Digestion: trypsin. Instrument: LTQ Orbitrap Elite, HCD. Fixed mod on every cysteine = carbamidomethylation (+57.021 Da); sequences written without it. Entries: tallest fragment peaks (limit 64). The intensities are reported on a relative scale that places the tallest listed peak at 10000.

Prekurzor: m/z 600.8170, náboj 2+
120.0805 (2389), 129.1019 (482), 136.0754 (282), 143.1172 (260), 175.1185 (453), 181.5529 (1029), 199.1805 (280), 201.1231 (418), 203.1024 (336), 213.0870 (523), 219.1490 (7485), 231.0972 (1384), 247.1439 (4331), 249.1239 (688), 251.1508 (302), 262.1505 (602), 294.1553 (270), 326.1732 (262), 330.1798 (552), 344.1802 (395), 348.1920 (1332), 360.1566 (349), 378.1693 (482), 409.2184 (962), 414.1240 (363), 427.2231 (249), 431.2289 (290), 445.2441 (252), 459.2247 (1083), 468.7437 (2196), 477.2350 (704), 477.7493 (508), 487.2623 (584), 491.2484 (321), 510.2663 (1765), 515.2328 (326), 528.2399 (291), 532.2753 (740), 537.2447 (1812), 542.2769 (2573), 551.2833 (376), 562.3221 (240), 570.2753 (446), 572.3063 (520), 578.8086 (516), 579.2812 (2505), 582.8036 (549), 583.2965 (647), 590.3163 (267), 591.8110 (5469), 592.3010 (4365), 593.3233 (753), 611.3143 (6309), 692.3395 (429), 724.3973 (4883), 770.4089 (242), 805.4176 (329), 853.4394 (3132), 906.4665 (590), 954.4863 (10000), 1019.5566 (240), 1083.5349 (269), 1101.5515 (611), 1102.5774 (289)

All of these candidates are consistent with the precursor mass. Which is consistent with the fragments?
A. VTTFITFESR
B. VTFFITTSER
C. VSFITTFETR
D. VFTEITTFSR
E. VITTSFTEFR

The answer is D.

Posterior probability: 99%
Labelled peaks:
- y1, 175.1185
- y2, 262.1505
- y3, 409.2184
- y4, 510.2663
- y5, 611.3143
- y6, 724.3973
- y7, 853.4394
- y7(2+), 427.2231
- y8, 954.4863
- y8(2+), 477.7493
- y9, 1101.5515
- y9(2+), 551.2833
- b2, 247.1439
- b3, 348.1920
- b4, 477.2350
- b5, 590.3163
- y8-H2O(2+), 468.7437
- y9-H2O, 1083.5349
- y9-H2O(2+), 542.2769
- b3-H2O, 330.1798
- b4-H2O, 459.2247
- b5-H2O, 572.3063
- a2, 219.1490
- a5, 562.3221
- precursor-H2O(2+), 591.8110
- precursor-NH3(2+), 592.3010
- internal-TT, 203.1024
- internal-TE-H2O, 213.0870
- internal-TE, 231.0972
- internal-FT, 249.1239
- internal-TEI-H2O, 326.1732
- internal-TEI, 344.1802
- internal-FTEI, 491.2484
- imm F, 120.0805